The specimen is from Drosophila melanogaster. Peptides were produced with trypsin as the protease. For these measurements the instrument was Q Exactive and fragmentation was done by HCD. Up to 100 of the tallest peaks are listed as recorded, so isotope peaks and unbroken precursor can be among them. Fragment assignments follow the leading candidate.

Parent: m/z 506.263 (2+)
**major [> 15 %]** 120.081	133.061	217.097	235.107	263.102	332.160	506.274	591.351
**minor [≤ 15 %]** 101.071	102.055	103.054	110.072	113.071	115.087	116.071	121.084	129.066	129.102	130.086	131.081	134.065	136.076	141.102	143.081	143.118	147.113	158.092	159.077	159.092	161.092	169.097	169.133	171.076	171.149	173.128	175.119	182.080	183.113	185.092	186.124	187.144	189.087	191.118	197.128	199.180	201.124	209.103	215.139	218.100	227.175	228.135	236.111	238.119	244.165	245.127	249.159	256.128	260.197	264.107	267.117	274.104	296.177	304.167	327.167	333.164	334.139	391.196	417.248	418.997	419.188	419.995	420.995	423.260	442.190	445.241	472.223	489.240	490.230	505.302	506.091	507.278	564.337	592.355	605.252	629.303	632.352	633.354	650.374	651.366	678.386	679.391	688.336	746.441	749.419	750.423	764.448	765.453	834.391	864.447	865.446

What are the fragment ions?
ion	m/z
y1 +K	147.113
y2 +I	260.197
y3 +Y	423.260
y5 +PA	591.351
y5++	296.177
y6 +S	678.386
y7 +A	749.419
y8 +D	864.447
b2 +FD	263.102
b3 +A	334.139
y1-H2O	129.102
y1-NH3	130.086
a2	235.107
internal AS-CO	131.081
internal PA-CO	141.102
internal AS	159.077
internal PA	169.097
internal SP	185.092
internal ASP-H2O	238.119
internal ASP	256.128
internal DAS	274.104
internal ASPA	327.167
internal PAY	332.160
internal PAYI	445.241
F immonium	120.081
Y immonium	136.076
F immonium isotope	121.084
a2 isotope	236.111
b2 isotope	264.107
internal PAY isotope	333.164
y5 isotope	592.355
y6 isotope	679.391
y7 isotope	750.423
y8 isotope	865.446

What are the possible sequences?
- FDASPAYIK: 99%